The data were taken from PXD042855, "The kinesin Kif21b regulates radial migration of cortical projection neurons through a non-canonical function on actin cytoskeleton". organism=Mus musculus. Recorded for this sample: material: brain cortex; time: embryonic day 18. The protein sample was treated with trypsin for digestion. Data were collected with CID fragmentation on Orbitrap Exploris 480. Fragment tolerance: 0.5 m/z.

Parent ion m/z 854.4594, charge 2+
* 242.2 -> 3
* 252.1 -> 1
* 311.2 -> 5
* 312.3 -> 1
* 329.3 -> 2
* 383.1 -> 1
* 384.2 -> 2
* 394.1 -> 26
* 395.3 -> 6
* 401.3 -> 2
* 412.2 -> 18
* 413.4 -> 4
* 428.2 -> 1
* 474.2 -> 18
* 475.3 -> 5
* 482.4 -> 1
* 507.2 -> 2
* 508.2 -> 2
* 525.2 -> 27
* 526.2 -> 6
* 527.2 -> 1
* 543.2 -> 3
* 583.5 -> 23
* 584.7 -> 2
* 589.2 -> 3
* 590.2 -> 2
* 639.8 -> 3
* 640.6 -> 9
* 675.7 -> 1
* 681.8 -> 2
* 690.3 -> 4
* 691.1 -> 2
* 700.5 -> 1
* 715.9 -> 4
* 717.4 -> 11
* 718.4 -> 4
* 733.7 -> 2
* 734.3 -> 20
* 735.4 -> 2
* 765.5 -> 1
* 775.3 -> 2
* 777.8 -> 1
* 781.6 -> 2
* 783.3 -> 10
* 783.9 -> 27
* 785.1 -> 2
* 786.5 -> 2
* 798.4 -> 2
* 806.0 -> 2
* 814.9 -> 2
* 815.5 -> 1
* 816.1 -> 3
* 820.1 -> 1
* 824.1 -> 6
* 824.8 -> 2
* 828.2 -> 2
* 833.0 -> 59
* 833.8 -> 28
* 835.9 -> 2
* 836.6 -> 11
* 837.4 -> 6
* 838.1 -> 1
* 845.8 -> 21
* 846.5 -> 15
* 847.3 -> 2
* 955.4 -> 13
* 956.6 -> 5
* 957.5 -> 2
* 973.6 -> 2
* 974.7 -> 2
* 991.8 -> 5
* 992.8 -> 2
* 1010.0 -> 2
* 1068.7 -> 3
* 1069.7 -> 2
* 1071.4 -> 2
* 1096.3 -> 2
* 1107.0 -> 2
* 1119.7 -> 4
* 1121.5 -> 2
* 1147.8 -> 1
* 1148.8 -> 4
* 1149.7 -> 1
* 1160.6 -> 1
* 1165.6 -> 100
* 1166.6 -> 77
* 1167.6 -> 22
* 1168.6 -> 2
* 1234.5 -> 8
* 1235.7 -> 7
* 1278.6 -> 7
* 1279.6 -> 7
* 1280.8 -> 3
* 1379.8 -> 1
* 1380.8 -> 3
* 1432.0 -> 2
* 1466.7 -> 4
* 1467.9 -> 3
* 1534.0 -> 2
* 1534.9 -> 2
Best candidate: (carb)-VVSTLPITHQDWLR
Chance of being right: 85%
Molecular formula: C77H122N22O22
Calculated mass: 1706.9104 Da
Precursor error: -3.6 ppm
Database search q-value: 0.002
Peaks accounted for: b2 at 242.2; b3-H2O at 311.2; b3 at 329.3; b4-H2O at 412.2; b4-H2O M+1 at 413.4; y3 at 474.2; y3 M+1 at 475.3; b5-H2O at 525.2; b5-H2O M+1 at 526.2; b5 at 543.2; y9^2 at 583.5; y4 at 589.2; y10^2 at 639.8; y11^2 at 690.3; y5 at 717.4; y5 M+1 at 718.4; y12^2 at 734.3; y13^2 at 783.9; y7 at 955.4; y7 M+1 at 956.6; b9-H2O at 973.6; b9-H2O M+1 at 974.7; b10 at 1119.7; y9 at 1165.6; y9 M+1 at 1166.6; b11 at 1234.5; y10 at 1278.6; y10 M+1 at 1279.6; y12 at 1466.7; y12 M+1 at 1467.9